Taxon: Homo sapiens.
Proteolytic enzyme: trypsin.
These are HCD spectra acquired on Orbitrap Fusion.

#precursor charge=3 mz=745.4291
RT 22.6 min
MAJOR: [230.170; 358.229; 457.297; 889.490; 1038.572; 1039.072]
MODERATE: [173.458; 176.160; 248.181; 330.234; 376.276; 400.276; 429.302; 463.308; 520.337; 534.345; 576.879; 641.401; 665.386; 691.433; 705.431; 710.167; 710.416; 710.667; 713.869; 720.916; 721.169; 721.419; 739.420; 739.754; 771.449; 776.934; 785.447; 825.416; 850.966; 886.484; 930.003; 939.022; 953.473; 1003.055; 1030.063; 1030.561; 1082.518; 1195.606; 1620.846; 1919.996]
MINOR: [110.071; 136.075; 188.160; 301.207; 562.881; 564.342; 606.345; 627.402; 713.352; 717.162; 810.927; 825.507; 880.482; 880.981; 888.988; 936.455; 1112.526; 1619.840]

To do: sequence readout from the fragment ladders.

Converting the precursor at m/z 745.4291 (3+) to neutral mass gives 2233.265 Da.

We read the y series from the C-terminus, starting from water plus a proton (19.018):
y1 376.276: +357.258 = K(+229.16)
y2 463.308: +87.032 = S
y3 534.345: +71.037 = A
y4 665.386: +131.041 = M
y5 825.416: +160.030 = C(+57.02)
y6 953.473: +128.057 = Q
y7 1082.518: +129.045 = E
y8 1195.606: +113.088 = L/I
Last y ion to whole peptide (MH+): 1038.67 = unidentified residues

With a proton (1.007) as the starting point, the b ladder from the N-terminus reads:
b1 358.229: +357.222 = Q with the terminal +229.16
b2 457.297: +99.068 = V

b 457.297 plus y 1195.606 differs from the neutral mass plus two protons by 582.38 = unidentified residues

From these steps alone: [+229.1629]-QV{582.38}LEQC[+57.0215]MASK[+229.1629]. Mass does not tell L from I, so L stands for either.

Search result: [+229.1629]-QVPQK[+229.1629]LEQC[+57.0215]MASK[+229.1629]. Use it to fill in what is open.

Gap 582.38 -> PQK[+229.1629] (582.369)
Its calculated mass is 2233.253 Da, and the precursor gives 2233.265.

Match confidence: 0.99
Fragment matches: 376.28 [y1 +K[+229.1629]]; 463.31 [y2 +S]; 534.35 [y3 +A]; 665.39 [y4 +M]; 825.42 [y5 +C[+57.0215]]; 953.47 [y6 +Q]; 1082.52 [y7 +E]; 1195.61 [y8 +L]; 776.93 [y9^2 +K[+229.1629]]; 889.49 [y11^2 +PQ]; 939.02 [y12^2 +V]; 358.23 [b1 +[+229.1629]-Q]; 457.30 [b2 +V]; 520.34 [b5^2 +PQK[+229.1629]]; 576.88 [b6^2 +L]; 641.40 [b7^2 +E]; 705.43 [b8^2 +Q]; 785.45 [b9^2 +C[+57.0215]]; 850.97 [b10^2 +M]; 886.48 [b11^2 +A]; 930.00 [b12^2 +S]; 936.46 [y6-NH3]; 880.48 [y11-H2O^2]; 880.98 [y11-NH3^2]; 330.23 [a1]; 429.30 [a2]; 739.42 [prec-H2O^3]; 739.75 [prec-NH3^3]; 825.51 [int. PQK[+229.1629]LE]; 230.17 [cleaved tag]